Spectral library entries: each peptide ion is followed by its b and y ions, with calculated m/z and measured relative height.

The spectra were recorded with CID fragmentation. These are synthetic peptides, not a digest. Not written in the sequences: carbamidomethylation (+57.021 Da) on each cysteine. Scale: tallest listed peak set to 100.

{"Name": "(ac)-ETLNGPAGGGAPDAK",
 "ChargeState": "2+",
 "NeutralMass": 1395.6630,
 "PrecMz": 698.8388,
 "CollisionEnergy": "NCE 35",
 "productMz": [218.150,273.108,333.177,372.188,386.192,430.230,449.225,500.235,501.267,506.246,557.257,558.288,562.788,613.312,615.310,654.309,672.331,725.346,743.368,782.368,839.389,840.421,896.411,897.442,967.448,1011.485,1064.501,1179.528,1250.565],
 "i": [7,7,3,44,13,100,2,8,10,8,26,17,13,77,11,13,35,11,2,8,10,31,14,49,81,32,3,3,9],
 "ann": ["y2","b2","y3","y9++","b3","y4","y11++","b4","y5","y12++","b5","y6","y13++","y14++","y7","b6","y8","b7","y9","b8","b9","y10","b10","y11","b11","y12","b12","b13","b14"]}

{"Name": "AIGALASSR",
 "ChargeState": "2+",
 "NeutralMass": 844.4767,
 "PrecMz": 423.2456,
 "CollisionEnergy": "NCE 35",
 "productMz": [175.119,185.128,242.150,262.151,313.187,331.185,387.727,420.220,584.340,661.363,671.372],
 "i": [7,39,15,13,2,100,9,3,11,80,2],
 "ann": ["y1","b2","b3","y2","b4","y7++","y8++","y4","b7","y7","b8"]}

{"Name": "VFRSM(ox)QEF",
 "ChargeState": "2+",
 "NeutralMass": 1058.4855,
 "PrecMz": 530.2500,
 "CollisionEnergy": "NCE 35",
 "productMz": [166.086,247.144,295.129,383.189,403.245,407.182,423.187,447.711,480.716,490.277,570.223,637.313,657.255,765.371,813.356,894.414,960.424],
 "i": [5,6,4,9,11,4,7,100,5,3,1,8,5,17,14,23,3],
 "ann": ["y1","b2","y2","b6++","b3","y6++","y3","b7++","y7++","b4","y4","b5","y5","b6","y6","b7","y7"]}

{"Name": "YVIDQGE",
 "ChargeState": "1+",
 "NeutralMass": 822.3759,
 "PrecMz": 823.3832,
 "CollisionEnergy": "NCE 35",
 "productMz": [263.139,333.140,376.223,448.167,491.250,561.251,619.309,660.320,676.330],
 "i": [8,12,10,42,22,73,100,2,43],
 "ann": ["b2","y3","b3","y4","b4","y5","b5","y6","b6"]}

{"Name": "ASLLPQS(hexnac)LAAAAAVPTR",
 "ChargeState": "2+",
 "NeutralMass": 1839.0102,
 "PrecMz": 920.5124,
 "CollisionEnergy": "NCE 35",
 "productMz": [272.160,373.219,385.245,472.288,543.325,610.356,614.362,615.838,679.867,685.399,728.394,756.436,784.936,827.473,940.557,1155.626,1230.669,1455.780,1467.805],
 "i": [3,100,15,50,29,2,28,4,2,20,32,20,6,25,5,2,2,23,2],
 "ann": ["b3","y3","b4","y4","y5","b6","y6","y11++","y12++","y7","y13++","y8","y14++","y9","y10","b10","y11","y13","b14"]}

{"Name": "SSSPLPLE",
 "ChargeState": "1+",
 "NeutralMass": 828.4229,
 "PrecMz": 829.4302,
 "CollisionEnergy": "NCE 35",
 "productMz": [261.145,358.197,359.156,471.281,472.240,568.334,569.293,655.366,682.377],
 "i": [3,100,3,2,12,78,4,24,37],
 "ann": ["y2","y3","b4","y4","b5","y5","b6","y6","b7"]}

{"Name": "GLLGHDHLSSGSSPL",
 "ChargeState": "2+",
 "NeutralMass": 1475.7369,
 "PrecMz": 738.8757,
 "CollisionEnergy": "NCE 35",
 "productMz": [229.155,284.197,316.187,341.218,403.219,422.227,442.727,460.240,465.743,478.277,500.241,509.259,537.770,547.272,568.770,581.286,593.304,597.281,624.802,634.304,653.823,673.328,710.365,730.363,747.388,843.447,884.447,930.479,999.474,1017.511,1074.533,1136.533,1161.565,1193.555,1248.597],
 "i": [39,2,11,3,2,6,3,8,6,11,3,7,8,10,7,15,12,17,65,15,34,100,20,56,14,34,27,20,22,19,12,6,19,11,70],
 "ann": ["y2","b3","y3","b4","y4","b8++","y9++","y5","b9++","b5","y10++","b10++","b11++","y6","y11++","b12++","b6","y12++","b13++","y7","y13++","b14++","y14++","b7","y8","b8","y9","b9","y10","b10","b11","y11","b12","y12","b13"]}

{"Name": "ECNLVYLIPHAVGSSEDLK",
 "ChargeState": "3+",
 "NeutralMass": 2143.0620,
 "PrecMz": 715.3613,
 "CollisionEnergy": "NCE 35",
 "productMz": [260.197,517.208,521.762,570.288,626.830,683.372,735.352,764.904,814.438,834.420,870.980,892.423,905.457,928.002,942.943,1005.507,1139.569],
 "i": [2,2,5,32,33,20,3,100,49,1,6,2,2,13,2,2,6],
 "ann": ["y2","b4","y10++","y11++","y12++","y13++","y7","y14++","y15++","y8","y16++","b7","y9","y17++","b17++","b8","y11"]}

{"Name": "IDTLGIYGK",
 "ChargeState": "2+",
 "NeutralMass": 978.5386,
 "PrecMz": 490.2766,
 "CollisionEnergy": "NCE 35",
 "productMz": [204.134,229.118,330.166,367.198,376.221,433.735,443.250,480.282,500.271,537.303,613.356,650.387,751.435,776.419,833.440,866.462],
 "i": [5,39,17,36,3,1,14,13,1,70,8,22,100,5,2,18],
 "ann": ["y2","b2","b3","y3","y7++","y8++","b4","y4","b5","y5","b6","y6","y7","b7","b8","y8"]}

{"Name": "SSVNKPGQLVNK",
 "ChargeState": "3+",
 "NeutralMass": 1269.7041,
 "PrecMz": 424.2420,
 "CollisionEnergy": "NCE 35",
 "productMz": [147.113,175.071,360.224,378.224,388.183,442.272,473.308,499.293,548.827,562.807,592.343,755.441],
 "i": [8,14,4,4,1,7,4,75,100,2,13,2],
 "ann": ["y1","b2","y3","y7++","b4","y8++","y4","y9++","y10++","b11++","y11++","y7"]}

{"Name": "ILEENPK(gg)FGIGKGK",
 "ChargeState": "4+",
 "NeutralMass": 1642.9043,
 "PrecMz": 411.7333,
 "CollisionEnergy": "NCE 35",
 "productMz": [227.175,280.182,349.210,353.716,356.218,387.224,389.251,430.238,469.751,473.253,474.785,485.261,502.335,510.947,523.311,559.356,571.796,580.333,599.304,644.854,706.425,709.375],
 "i": [16,4,58,24,3,6,7,2,3,35,3,3,2,100,20,4,1,5,4,12,4,6],
 "ann": ["b2","y6++","y9+++","y7++","b3","y10+++","y4","y11+++","b7++","y12+++","y8++","b4","y5","y13+++","y9++","y6","b9++","y10++","b5","y11++","y7","y12++"]}

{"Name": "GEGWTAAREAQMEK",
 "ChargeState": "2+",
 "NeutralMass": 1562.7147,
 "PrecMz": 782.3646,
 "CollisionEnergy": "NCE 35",
 "productMz": [244.093,276.155,407.196,430.172,515.241,517.258,531.220,535.254,567.782,579.270,602.257,606.292,644.791,660.822,673.294,689.333,709.312,735.334,753.854,829.395,891.435,958.438,962.472,1029.475,1033.510,1134.557,1157.533,1288.574,1377.658,1417.616],
 "i": [3,5,17,3,3,7,2,7,7,5,1,17,9,9,3,100,8,8,7,9,11,19,18,26,20,26,40,28,1,33],
 "ann": ["b3","y2","y3","b4","b10++","y9++","b5","y4","y10++","b11++","b6","y5","b12++","y11++","b7","y12++","b13++","y6","y13++","b8","y7","b9","y8","b10","y9","y10","b11","b12","y12","b13"]}

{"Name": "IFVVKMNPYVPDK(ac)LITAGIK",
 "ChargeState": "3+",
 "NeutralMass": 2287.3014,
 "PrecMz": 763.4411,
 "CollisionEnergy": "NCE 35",
 "productMz": [261.160,317.218,360.228,388.255,459.297,465.267,489.303,546.799,549.332,587.392,596.333,598.866,602.387,644.860,702.373,715.471,718.432,728.924,785.946,787.426,832.475,843.968,851.466,885.577,900.510,915.513,951.034,965.048,986.552,1000.604,1014.582,1071.605,1088.116,1092.591,1097.656,1191.659,1196.725],
 "i": [6,2,5,3,4,6,8,19,84,7,55,7,7,1,1,5,3,11,2,2,13,6,2,3,7,3,4,4,4,3,24,37,2,12,100,42,6],
 "ann": ["b2","y3","b3","y4","b4","b8++","y5","b9++","y10++","b5","b10++","y11++","y6","b11++","b12++","y7","b6","y13++","y14++","b13++","b7","b14++","y15++","y8","b15++","y16++","b16++","y17++","b17++","y9","y18++","b19++","y19++","b9","y10","b10","y11"]}